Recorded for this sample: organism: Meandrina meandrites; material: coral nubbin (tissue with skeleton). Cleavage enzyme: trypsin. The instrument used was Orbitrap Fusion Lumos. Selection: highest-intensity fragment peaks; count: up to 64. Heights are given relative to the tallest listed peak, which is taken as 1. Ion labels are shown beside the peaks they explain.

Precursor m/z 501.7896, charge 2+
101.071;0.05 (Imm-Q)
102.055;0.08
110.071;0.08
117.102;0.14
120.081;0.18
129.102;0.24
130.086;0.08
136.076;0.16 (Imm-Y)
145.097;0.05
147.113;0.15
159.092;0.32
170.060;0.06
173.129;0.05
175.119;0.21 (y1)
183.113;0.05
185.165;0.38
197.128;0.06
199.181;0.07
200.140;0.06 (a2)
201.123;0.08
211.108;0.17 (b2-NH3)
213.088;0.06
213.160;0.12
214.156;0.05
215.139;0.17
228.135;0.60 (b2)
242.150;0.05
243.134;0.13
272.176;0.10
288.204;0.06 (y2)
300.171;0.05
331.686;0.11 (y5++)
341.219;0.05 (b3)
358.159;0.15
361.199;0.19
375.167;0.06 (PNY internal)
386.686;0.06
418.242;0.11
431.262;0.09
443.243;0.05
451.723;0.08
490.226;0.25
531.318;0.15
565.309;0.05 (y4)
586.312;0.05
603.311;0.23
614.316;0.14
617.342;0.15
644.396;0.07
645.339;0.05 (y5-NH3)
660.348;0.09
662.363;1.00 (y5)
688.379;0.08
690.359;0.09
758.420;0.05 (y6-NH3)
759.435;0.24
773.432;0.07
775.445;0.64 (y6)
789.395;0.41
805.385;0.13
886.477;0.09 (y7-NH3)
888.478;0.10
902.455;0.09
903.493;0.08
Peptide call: VQLPNYLR - 0.99
Calculated monoisotopic mass: 1001.5658 Da
Explained intensity: 37%
Bond coverage: 5 of 7
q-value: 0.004
Residues whose order the peaks leave open: V1-Q2, N5-Y6